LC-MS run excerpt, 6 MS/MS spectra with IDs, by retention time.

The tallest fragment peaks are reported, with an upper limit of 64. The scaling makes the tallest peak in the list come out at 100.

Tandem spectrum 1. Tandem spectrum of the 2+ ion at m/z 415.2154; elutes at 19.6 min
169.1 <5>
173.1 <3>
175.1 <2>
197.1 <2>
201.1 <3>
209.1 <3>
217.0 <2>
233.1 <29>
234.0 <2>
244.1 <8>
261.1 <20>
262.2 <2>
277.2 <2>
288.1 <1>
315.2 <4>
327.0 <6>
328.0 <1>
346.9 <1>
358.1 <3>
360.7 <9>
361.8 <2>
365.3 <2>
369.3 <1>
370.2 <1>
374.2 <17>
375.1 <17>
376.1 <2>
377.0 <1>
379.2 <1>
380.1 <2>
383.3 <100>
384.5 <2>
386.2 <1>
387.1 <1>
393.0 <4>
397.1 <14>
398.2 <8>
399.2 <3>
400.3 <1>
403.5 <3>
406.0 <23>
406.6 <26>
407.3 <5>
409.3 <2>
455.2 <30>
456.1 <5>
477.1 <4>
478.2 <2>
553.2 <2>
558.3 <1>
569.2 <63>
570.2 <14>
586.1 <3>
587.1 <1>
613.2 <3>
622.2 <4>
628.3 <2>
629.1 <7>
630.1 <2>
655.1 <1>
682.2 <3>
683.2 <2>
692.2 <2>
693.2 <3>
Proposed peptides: {"M(ox)INPNPK": "high"}
Calculated mass: 828.4164 Da | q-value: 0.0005 | Protein match: Fumarate reductase subunit D (frdD, P0A8Q4) | Residues the ladder does not order: P4-N5, P6-K7
Explained peaks: a2 (233.1) | y2 (244.1) | b2 (261.1) | b3 (375.1) | b3 isotope (376.1) | prec-H2O++ (406.0) | y4 (455.2) | y4 isotope (456.1) | y5 (569.2) | y5 isotope (570.2) | y6 (682.2)

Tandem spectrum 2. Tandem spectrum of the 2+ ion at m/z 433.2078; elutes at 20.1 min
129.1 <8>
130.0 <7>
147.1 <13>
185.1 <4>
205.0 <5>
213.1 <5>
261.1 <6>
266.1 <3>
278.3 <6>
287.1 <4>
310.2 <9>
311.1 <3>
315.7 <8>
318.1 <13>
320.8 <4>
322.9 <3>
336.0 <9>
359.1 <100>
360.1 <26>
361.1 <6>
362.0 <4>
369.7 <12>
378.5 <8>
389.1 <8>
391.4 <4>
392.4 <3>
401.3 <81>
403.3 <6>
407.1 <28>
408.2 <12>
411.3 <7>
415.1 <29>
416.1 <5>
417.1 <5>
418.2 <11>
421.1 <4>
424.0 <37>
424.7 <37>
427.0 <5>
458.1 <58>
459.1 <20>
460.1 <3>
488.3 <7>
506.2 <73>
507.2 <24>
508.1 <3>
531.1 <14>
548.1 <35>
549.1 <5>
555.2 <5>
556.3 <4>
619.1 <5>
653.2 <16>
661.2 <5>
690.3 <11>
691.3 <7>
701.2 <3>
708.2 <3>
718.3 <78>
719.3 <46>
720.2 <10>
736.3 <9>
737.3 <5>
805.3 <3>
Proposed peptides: {"M(ox)GLDATNK": "high"}
Calculated mass: 864.4011 Da | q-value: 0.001 | Protein match: 3-octaprenyl-4-hydroxybenzoate carboxy-lyase (ubiD, P58194) | Residues the ladder does not order: D4-T6
Explained peaks: y1-H2O (129.1) | y1 (147.1) | b2 (205.0) | y2 (261.1) | b3 (318.1) | b4-H2O or y4-H2O (415.1) | prec-H2O++ (424.0) | y5-NH3 (531.1) | y5 (548.1) | y5 isotope (549.1) | y6 (661.2) | y7 (718.3)

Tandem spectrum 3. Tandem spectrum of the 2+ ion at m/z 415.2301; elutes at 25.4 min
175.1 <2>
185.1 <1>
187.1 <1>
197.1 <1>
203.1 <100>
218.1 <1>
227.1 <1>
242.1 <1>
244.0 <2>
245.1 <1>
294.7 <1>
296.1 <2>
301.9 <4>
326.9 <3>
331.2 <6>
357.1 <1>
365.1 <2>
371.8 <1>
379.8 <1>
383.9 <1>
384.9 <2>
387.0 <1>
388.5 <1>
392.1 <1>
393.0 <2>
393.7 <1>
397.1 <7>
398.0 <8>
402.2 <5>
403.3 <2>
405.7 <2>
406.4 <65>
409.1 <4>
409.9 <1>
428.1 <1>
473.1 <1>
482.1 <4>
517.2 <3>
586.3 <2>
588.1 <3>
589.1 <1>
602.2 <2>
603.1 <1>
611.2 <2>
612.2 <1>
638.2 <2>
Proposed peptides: {"QLADAGVR": "high"}
Calculated mass: 828.4454 Da | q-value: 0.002 | Protein match: Putative membrane protein IgaA homolog (yrfF, P58720) | Residues the ladder does not order: Q1-L2, G6-R8
Explained peaks: y3 (331.2) | y4 (402.2) | prec-H2O++ (406.4) | b5-NH3 (482.1) | y5 (517.2) | y6 (588.1) | y6 isotope (589.1)

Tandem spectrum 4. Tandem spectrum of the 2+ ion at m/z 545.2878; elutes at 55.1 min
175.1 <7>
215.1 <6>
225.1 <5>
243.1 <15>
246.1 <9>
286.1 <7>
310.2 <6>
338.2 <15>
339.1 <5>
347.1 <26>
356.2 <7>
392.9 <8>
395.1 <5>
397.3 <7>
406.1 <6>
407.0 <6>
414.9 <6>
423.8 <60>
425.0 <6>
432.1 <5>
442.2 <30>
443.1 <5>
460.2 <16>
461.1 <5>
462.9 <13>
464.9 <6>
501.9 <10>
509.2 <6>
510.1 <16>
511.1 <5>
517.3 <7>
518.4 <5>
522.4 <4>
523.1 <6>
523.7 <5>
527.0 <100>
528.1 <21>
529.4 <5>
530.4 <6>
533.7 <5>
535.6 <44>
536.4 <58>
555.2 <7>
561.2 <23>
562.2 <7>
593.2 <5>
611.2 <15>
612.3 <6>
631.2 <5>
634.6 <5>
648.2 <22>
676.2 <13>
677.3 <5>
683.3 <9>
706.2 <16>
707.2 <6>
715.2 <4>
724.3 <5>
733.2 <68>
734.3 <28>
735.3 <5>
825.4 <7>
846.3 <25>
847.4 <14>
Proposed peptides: {"DYQQLPGLR": "fairly high"}
Calculated mass: 1088.5615 Da | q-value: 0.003 | Protein match: DNA recombination protein RmuC (rmuC, P0AG72) | Residues the ladder does not order: D1-Q3, P6-L8
Explained peaks: y1 (175.1) | b3 (407.0) | y4 (442.2) | y4 isotope (443.1) | prec-H2O++ (536.4) | y5 (555.2) | b5-NH3 (631.2) | b5 (648.2) | y6 (683.3)

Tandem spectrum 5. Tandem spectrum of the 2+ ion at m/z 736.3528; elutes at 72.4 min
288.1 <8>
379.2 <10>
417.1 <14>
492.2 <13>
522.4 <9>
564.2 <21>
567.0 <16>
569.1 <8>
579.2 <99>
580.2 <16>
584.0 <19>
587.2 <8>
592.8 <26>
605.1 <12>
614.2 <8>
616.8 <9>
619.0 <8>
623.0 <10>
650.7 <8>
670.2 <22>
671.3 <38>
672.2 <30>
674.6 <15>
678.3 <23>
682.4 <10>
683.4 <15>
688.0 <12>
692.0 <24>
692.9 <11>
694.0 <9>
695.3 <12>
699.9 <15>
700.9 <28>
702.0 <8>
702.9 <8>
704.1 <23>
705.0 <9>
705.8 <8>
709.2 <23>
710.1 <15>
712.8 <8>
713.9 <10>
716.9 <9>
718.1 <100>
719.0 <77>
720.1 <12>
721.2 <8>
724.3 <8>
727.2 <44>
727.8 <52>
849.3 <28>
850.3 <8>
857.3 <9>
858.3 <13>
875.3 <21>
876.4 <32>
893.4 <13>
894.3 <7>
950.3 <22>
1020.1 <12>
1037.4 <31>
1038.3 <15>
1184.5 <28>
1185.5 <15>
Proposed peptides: {"WTFSTNGVSIM(ox)GR": "high"}
Calculated mass: 1470.6925 Da | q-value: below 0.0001 | Protein match: Uncharacterized protein YgeY (ygeY, P65809) | Residues the ladder does not order: W1-T2, N6-G7, M11-R13
Explained peaks: b2 (288.1) | y3 (379.2) | b3-H2O (417.1) | y4 (492.2) | y5 (579.2) | y5 isotope (580.2) | y11++ (592.8) | b5-H2O (605.1) | b5 (623.0) | y6 (678.3) | a6 (709.2) | prec-H2O++ (727.2) | y8 (849.3) | y8 isotope (850.3) | b8-H2O (875.3) | b8 (893.4) | b8 isotope (894.3) | y9 (950.3) | y10 (1037.4) | y10 isotope (1038.3) | y11 (1184.5) | y11 isotope (1185.5)

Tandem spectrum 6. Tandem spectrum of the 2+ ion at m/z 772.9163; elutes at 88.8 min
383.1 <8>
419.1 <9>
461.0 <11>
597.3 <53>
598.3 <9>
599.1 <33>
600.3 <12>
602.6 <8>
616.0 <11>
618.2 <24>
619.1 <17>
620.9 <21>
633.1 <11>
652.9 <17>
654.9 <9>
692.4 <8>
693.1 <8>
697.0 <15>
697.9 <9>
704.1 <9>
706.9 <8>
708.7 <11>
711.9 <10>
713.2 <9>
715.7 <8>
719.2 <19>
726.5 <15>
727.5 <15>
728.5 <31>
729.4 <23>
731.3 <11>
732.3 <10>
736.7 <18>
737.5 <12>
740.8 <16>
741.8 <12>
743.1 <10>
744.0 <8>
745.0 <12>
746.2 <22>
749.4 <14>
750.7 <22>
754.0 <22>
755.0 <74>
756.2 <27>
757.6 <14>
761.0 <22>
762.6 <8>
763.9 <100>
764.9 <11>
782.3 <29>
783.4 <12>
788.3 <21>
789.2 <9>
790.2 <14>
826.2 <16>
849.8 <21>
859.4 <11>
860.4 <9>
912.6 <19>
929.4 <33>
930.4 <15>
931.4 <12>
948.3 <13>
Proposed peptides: {"QLENMFGQPLLVR": "fairly high"}
Calculated mass: 1543.8181 Da | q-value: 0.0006 | Protein match: HTH-type transcriptional regulator ArgP (argP, P0A8S3) | Residues the ladder does not order: Q1-M5, G7-Q8, P9-R13
Explained peaks: y5 (597.3) | y5 isotope (598.3) | b5-NH3 (599.1) | b5-NH3 isotope (600.3) | b5 (616.0) | b6-NH3 (746.2) | prec-H2O++ (763.9) | y7 (782.3) | y7 isotope (783.4) | y8 (929.4) | b8 (948.3)

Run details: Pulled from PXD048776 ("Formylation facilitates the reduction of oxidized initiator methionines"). Species sampled: Escherichia coli. The study asks how formylation or acetylation of initiator methionines affects their oxidation and their enzymatic reduction by methionine sulfoxide reductases. These two runs appear to be in vitro assays of a formylated MobB N-terminal substrate reduced by MsrA or by MsrB. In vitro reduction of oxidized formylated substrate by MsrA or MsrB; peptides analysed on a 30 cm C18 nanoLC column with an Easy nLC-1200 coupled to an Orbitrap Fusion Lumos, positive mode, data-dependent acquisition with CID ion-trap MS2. The sample: method: C18 nanoLC, Orbitrap Fusion Lumos, positive mode, DDA CID. The digesting enzyme was trypsin. For these spectra the fragmentation method was CID. Low-resolution MS/MS; allow 0.5 m/z on fragment masses.